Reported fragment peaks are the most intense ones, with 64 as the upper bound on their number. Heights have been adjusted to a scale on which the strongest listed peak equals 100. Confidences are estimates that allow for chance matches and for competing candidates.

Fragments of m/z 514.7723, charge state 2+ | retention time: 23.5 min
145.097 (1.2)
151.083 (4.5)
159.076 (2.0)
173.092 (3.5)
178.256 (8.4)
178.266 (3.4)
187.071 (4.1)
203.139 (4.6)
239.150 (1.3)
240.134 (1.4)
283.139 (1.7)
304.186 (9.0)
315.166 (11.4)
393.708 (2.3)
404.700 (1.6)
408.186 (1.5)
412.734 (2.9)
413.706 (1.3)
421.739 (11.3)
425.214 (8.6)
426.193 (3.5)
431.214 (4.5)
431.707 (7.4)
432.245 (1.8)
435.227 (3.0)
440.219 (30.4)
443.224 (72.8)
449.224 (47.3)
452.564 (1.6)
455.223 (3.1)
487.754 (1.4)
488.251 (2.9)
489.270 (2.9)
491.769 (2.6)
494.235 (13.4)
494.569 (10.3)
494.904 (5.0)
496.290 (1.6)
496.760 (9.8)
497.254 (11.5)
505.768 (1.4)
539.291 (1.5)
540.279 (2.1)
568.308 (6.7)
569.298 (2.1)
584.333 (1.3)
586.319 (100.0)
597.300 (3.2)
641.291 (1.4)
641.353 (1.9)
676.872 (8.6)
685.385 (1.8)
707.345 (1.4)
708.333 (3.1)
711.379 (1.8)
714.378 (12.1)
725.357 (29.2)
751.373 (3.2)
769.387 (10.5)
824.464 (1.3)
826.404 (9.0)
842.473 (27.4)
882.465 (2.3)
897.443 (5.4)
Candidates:
1. DAKQGPVKDA (confidence 0.70)
2. DAKQPGVKDA (confidence 0.30)
Two adjacent residues could be the other way round.
Observed mass: 1027.530 Da
Fragment matches (top candidate): 159.076 = a2 | 187.071 = b2 | 283.139 = QGP internal | 315.166 = b3 | 412.734 = b8^2+ | 421.739 = y8^2+ | 425.214 = b4-18 | 432.245 = y4 | 443.224 = b4 | 505.768 = precursor-18^2+ | 568.308 = y6-18 | 569.298 = y6-17 | 586.319 = y6 | 597.300 = b6 | 714.378 = y7 | 824.464 = b8 | 842.473 = y8

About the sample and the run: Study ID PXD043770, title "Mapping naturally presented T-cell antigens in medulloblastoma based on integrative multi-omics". organism=Homo sapiens. Recorded for this sample: material: brain tumor tissue; clinical group: medulloblastoma; extract: HLA class I immunoprecipitation (W6/32). Peptides analyzed as is, no protease digest. Spectra from Orbitrap Fusion Lumos, fragmentation method CID.